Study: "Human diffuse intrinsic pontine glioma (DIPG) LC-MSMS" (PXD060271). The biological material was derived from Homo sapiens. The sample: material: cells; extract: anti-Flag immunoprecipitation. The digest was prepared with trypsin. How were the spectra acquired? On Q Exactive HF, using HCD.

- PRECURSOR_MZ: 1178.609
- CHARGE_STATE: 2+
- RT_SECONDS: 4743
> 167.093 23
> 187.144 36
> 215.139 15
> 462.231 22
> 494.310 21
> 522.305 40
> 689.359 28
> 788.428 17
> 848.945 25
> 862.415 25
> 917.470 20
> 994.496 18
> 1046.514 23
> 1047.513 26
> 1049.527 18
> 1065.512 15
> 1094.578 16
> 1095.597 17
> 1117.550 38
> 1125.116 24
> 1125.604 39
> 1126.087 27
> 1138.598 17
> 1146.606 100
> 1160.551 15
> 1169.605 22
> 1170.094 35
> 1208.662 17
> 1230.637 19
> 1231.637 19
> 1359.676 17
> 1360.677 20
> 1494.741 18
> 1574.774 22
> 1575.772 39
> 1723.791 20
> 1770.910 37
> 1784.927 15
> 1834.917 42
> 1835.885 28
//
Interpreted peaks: a4+ 494.31 | b4+ 522.31 | b15++ 862.42 | b8+ 994.50 | y18++ 1065.51 | precursor-CH4SO++ 1146.61 | precursor-H2O++ 1169.61 | precursor-NH3++ 1170.09 | b13+ 1494.74 | b15+ 1723.79 | y16-CH4SO+ 1770.91 | y16+ 1834.92
Peptide matches:
- IITH(cam)PNFNGNTLDNDIM(ox)LIK (35%)
- other (65%)
Neutral mass: 2355.203 Da